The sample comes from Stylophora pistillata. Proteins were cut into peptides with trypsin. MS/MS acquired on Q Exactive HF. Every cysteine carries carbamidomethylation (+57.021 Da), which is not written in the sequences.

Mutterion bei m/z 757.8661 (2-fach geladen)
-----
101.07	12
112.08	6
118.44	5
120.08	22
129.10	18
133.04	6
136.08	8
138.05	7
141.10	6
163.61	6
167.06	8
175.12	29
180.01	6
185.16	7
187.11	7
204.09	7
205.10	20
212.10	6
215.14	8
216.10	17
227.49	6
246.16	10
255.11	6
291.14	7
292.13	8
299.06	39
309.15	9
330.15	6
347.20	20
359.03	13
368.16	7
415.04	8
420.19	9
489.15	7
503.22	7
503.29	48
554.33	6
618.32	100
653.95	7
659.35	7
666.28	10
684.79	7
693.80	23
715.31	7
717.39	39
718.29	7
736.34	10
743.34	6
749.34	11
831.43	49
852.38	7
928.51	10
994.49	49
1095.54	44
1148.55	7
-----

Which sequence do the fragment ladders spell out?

The precursor at m/z 757.8661, charge 2+, has a neutral mass of 1513.718 Da.

y ladder, read from the C-terminal end, beginning with water plus a proton (19.018):
y1 175.12: +156.10 = R
y2 246.16: +71.04 = A
y3 347.20: +101.04 = T
y? 503.29: +156.09 = a gap (could be R, or G + V, in either order)
y? 618.32: +115.03 = perhaps D
y? 717.39: +99.07 = V
y? 831.43: +114.04 = N
y? 994.49: +163.06 = Y
y? 1095.54: +101.05 = T
Between the last y ion and the whole peptide (MH+): 419.18 = an unread stretch

For the b series, read from the N-terminus and start from a proton (1.007):
b2 205.10: +204.09 = a gap (could be F + G, in either order)
b3 292.13: +87.03 = S
b4 420.19: +128.06 = Q

These steps get as far as [204.09]SQTYNV[115.03][156.09]TAR, leaving the gaps open.

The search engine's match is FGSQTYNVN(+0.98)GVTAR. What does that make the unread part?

FG weighs 204.090, for the gap of 204.09.
N(+0.98) weighs 115.027, for the gap of 115.03.
GV weighs 156.090, for the gap of 156.09.
Whole peptide: calculated 1513.716 Da, measured 1513.718.

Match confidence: almost certain, 99%
Ion assignments: 101.07 (Imm-Q), 120.08 (Imm-F), 136.08 (Imm-Y), 175.12 (y1+), 205.10 (b2+), 216.10 (int SQ), 246.16 (y2+), 292.13 (b3+), 347.20 (y3+), 420.19 (b4+), 503.22 (b5-H2O+), 503.29 (y5+), 618.32 (y6+), 666.28 (b6-H2O+), 717.39 (y7+), 831.43 (y8+), 994.49 (y9+), 1095.54 (y10+)